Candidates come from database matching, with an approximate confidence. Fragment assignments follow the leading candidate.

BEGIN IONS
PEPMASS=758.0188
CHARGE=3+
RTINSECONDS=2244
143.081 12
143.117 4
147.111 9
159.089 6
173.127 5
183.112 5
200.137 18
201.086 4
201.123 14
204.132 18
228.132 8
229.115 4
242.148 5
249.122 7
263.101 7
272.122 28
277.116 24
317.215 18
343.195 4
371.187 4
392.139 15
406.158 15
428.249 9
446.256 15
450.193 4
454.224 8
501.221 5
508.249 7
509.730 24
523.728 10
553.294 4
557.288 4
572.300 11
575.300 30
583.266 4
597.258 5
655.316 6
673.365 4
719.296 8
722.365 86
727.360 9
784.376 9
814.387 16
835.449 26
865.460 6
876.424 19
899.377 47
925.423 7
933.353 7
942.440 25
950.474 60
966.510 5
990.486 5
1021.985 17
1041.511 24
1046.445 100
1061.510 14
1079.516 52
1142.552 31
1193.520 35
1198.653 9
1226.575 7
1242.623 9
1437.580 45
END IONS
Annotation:
| m/z | ion |
|---|---|
| 147.11 | y1 |
| 204.13 | y2 |
| 317.22 | y3 |
| 446.26 | y4 |
| 575.30 | y5 |
| 722.37 | y6 |
| 835.45 | y7 |
| 950.47 | y8 |
| 1079.52 | y9 |
| 1226.58 | y10 |
| 242.15 | b2 |
| 371.19 | b3 |
| 508.25 | b4 |
| 655.32 | b5 |
| 899.38 | b7 |
| 450.19 | b7^2 |
| 1046.45 | b8 |
| 523.73 | b8^2 |
| 1193.52 | b9 |
| 597.26 | b9^2 |
| 1437.58 | b11 |
| 719.30 | b11^2 |
| 428.25 | y4-H2O |
| 557.29 | y5-H2O |
| 1061.51 | y9-H2O |
| 343.20 | a3 |
| 201.12 | int. DL-CO |
| 229.12 | int. DL |
| 249.12 | int. FE-CO |
| 263.10 | int. DF |
| 277.12 | int. FE |
| 392.14 | int. FED |
| 406.16 | int. FEE |
Rank 1: IQEHFEDFFEDLFEELGK
Probability: 99%
Molecular formula: C106H146N22O34
Monoisotopic mass: 2271.0372 Da
Share of listed intensity explained: 67%
Cleavages seen: 15 of 17
Order not fixed by the main ion series: I1-Q2, E6-D7

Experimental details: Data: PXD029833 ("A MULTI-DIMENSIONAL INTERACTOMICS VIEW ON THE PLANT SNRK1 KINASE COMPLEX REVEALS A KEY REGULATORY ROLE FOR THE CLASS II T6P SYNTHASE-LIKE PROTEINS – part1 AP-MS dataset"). Sample from Arabidopsis thaliana. The study maps the protein interaction landscape of the plant SnRK1 kinase complex in Arabidopsis. This part holds affinity purification–mass spectrometry runs of GSrhino-tagged SnRK1 subunits and interactors, expressed in cell cultures or seedlings, with some experiments using DSP cross-linking or digitonin. For digestion, trypsin was used.